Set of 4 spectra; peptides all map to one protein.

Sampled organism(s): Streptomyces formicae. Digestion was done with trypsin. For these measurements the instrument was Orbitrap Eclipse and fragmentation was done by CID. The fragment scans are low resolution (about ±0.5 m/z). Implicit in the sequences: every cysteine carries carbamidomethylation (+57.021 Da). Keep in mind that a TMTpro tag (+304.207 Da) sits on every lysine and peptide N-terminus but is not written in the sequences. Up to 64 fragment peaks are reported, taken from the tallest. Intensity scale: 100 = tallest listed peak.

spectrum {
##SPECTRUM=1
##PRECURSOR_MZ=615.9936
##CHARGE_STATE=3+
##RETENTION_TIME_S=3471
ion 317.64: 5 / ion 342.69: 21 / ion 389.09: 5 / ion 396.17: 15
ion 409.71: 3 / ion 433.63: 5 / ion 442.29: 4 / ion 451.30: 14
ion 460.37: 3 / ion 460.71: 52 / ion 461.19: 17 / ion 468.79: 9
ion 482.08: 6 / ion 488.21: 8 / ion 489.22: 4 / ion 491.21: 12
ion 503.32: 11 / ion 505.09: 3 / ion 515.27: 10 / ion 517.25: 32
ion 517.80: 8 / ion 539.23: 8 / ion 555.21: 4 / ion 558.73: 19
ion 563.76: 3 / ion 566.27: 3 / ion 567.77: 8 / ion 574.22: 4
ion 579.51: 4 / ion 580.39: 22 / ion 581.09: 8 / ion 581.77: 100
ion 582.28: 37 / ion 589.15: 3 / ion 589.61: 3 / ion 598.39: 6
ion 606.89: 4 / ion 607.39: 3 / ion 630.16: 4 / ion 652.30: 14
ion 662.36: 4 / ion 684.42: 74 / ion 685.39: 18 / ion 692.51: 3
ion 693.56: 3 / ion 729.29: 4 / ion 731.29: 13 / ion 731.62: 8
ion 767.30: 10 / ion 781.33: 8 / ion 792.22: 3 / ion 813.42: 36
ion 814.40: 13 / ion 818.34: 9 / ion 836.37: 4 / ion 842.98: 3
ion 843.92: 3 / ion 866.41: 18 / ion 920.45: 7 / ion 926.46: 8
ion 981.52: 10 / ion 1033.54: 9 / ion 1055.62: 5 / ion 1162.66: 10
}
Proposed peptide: HGYEEIEPVVVDR
Confidence in the match: firm
Labelled peaks: y6++ = 342.69, y3 = 389.09, b4++ = 396.17, b1 = 442.29, b5++ = 460.71, y4 = 488.21, b6++ = 517.25, b7++ = 581.77, b3 = 662.36, y6 = 684.42, y6 M+1 = 685.39, y7 = 813.42, y7 M+1 = 814.40, b12++ = 836.37, b5 = 920.45, y8 = 926.46, b6 = 1033.54, y9 = 1055.62, b7 = 1162.66

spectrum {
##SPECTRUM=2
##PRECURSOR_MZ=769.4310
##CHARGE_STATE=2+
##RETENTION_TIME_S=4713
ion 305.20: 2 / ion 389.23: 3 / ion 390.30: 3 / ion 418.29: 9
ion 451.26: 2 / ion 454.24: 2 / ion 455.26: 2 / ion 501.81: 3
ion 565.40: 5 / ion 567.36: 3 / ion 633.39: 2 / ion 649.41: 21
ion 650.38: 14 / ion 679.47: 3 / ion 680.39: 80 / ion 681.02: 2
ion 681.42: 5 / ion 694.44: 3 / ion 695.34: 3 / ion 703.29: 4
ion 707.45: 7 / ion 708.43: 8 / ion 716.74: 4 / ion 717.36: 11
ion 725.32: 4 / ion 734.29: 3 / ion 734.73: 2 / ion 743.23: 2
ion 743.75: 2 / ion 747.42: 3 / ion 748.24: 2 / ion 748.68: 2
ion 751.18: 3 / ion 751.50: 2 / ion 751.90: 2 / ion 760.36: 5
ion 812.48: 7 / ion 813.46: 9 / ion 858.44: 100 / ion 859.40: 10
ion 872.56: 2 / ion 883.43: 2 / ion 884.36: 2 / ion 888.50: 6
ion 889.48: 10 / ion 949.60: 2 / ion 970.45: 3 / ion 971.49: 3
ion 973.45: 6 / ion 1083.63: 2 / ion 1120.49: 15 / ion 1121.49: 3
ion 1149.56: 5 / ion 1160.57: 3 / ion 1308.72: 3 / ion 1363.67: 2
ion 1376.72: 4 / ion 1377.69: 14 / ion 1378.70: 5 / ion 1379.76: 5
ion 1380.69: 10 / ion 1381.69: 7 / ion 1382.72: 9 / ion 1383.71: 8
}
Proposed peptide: LFDPATAELTR
Confidence in the match: firm
Labelled peaks: y3 = 389.23, a1 = 390.30, b1 = 418.29, b2 = 565.40, b3 = 680.39, y8 = 858.44, y8 M+1 = 859.40, b6 = 949.60, y9 = 973.45, y10 = 1120.49, y10 M+1 = 1121.49, b8 = 1149.56, b10 = 1363.67

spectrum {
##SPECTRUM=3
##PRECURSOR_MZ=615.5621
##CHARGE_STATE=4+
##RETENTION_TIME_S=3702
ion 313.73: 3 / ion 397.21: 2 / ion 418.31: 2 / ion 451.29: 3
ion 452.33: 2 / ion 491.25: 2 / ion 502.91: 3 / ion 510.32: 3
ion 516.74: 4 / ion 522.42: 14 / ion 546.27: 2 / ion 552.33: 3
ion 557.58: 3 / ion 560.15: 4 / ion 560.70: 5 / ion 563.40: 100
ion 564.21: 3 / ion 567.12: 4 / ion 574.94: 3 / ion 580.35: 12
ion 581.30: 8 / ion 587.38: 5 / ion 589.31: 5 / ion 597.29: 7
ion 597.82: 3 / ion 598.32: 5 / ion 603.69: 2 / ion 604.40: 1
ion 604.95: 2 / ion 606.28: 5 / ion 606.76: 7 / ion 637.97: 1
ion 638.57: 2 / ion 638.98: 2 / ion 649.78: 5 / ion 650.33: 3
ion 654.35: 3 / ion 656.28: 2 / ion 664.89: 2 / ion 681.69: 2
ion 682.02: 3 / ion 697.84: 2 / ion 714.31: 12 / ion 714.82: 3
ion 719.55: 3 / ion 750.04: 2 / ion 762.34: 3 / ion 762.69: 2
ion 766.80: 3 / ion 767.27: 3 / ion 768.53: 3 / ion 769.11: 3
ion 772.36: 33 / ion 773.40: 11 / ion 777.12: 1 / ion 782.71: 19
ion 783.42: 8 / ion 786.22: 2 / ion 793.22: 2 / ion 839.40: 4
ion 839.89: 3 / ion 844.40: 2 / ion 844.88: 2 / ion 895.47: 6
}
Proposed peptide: WYQLHEGRPTDPEELER
Confidence in the match: firm
Labelled peaks: b1 = 491.25, y13+++ = 522.42, y4 = 546.27, b11+++ = 563.40, b2 = 654.35, y12++ = 714.31, y6 = 772.36, y6 M+1 = 773.40, y13++ = 782.71, y14++ = 839.40, b4 = 895.47

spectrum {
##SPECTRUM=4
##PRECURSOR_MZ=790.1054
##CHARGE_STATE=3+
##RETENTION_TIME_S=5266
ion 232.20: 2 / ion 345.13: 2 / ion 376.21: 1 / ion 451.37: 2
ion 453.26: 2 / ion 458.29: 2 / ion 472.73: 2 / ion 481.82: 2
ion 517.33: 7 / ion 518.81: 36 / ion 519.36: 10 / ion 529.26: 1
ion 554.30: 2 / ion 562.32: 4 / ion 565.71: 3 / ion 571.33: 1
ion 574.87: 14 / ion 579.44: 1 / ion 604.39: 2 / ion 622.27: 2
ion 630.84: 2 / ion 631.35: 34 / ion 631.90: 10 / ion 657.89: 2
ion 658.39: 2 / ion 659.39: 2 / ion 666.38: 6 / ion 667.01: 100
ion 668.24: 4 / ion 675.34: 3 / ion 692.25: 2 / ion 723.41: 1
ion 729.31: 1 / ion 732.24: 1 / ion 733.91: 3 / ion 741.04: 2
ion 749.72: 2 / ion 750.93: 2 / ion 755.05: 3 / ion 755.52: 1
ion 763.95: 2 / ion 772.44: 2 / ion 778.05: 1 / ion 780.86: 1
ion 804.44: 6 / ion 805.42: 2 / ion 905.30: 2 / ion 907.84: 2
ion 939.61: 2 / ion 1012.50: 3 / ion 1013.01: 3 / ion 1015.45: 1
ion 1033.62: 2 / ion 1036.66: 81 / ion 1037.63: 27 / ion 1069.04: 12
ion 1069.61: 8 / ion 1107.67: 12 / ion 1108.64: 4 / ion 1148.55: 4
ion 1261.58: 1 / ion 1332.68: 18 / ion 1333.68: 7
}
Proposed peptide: EVAAETGADLAPPDGVLLIGR
Confidence in the match: firm
Labelled peaks: y3 = 345.13, b8++ = 517.33, y10++ = 518.81, b9++ = 574.87, b3 = 604.39, b10++ = 631.35, b11-H2O++ = 657.89, b11++ = 667.01, b4 = 675.34, b13-H2O++ = 755.05, b5 = 804.44, b5 M+1 = 805.42, b18++ = 1012.50, y10 = 1036.66, y10 M+1 = 1037.63, b19++ = 1069.04, y11 = 1107.67, y11 M+1 = 1108.64, b9 = 1148.55, b11 = 1332.68, b11 M+1 = 1333.68

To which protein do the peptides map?
Acetyltransferase (KY5_2410, A0A291Q7A0).

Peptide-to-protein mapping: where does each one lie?
WYQLHEGRPTDPEELER (43-59), EVAAETGADLAPPDGVLLIGR (60-80), LFDPATAELTR (93-103), HGYEEIEPVVVDR (153-165).

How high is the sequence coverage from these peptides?
The peptides include 62 of the 184 residues of the protein (34%).